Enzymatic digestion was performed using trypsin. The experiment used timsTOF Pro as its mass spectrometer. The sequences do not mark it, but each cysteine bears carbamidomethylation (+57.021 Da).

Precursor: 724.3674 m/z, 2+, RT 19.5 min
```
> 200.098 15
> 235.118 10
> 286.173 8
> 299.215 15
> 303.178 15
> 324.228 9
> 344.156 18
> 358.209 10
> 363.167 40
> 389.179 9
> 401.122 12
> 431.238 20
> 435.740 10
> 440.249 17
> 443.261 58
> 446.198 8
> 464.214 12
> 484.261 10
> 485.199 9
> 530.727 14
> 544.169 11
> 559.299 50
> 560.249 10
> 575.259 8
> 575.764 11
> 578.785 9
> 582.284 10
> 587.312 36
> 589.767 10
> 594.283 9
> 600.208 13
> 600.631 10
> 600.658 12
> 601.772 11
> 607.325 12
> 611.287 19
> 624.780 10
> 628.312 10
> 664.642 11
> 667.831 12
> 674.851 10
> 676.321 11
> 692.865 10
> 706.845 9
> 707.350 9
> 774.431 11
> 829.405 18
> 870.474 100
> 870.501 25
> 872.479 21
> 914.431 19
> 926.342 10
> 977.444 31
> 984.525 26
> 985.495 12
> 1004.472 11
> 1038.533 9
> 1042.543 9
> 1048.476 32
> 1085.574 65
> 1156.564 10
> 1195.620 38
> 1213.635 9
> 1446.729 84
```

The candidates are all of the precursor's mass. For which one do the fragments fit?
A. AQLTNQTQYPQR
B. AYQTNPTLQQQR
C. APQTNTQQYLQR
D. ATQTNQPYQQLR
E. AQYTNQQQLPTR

Selected: B, AYQTNPTLQQQR.

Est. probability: 99%
Peak labels: {"303.178": "y2", "431.238": "y3", "559.299": "y4", "870.474": "y7", "435.740": "y7(2+)", "984.525": "y8", "1085.574": "y9", "1213.635": "y10", "607.325": "y10(2+)", "363.167": "b3", "464.214": "b4", "1195.620": "y10-18", "446.198": "b4-18", "560.249": "b5-18", "344.156": "QTN internal", "440.249": "PTLQ internal"}